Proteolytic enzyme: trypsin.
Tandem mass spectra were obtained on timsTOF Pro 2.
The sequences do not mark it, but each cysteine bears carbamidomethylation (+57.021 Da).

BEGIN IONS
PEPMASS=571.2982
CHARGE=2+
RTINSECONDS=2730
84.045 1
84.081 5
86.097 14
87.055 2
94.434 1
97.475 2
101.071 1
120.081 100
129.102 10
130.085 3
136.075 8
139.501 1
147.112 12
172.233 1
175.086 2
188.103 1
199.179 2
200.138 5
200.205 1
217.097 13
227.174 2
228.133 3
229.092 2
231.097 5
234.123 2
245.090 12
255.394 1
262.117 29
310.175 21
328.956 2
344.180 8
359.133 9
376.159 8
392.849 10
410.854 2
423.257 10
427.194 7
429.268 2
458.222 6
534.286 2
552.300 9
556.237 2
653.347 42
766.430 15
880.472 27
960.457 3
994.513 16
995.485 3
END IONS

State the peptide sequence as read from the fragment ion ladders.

Since the precursor at m/z 571.2982 has charge 2+, its neutral mass is 1140.582 Da.

The y ladder begins at 19.018 (water plus a proton) and is read from the C-terminus:
y1 147.112: +128.094 = K
y2 310.175: +163.063 = Y
y3 423.257: +113.082 = L/I
y4 552.300: +129.043 = E
y5 653.347: +101.047 = T
y6 766.430: +113.083 = L/I
y7 880.472: +114.042 = N
y8 994.513: +114.041 = N
What is left from the last y ion to MH+: 147.08 = F

b series read N-terminus first; origin at a proton (1.007):
b2 262.117: +261.110 = possibly F + N
b3 376.159: +114.042 = N
b ion 995.485: +619.326 = an unresolved gap
MH+ minus water minus the last b ion: 128.09 = K

The assignment is FNNITEIYK, and calculation gives its mass as 1140.582 Da. Telling L from I takes more than these masses.

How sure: 0.99
Peak assignments:
147.112 → y(1)
310.175 → y(2)
423.257 → y(3)
552.300 → y(4)
653.347 → y(5)
766.430 → y(6)
880.472 → y(7)
994.513 → y(8)
262.117 → b(2)
376.159 → b(3)
995.485 → b(8)
129.102 → y(1)-18
130.085 → y(1)-17
534.286 → y(4)-18
245.090 → b(2)-17
359.133 → b(3)-17
234.123 → a(2)
200.138 → int. NI-28
228.133 → int. NI
229.092 → int. NN
231.097 → int. TE
344.180 → int. ITE
458.222 → int. NITE
84.045 → imm E-18
84.081 → imm K-17
86.097 → imm L/I
87.055 → imm N
120.081 → imm F
136.075 → imm Y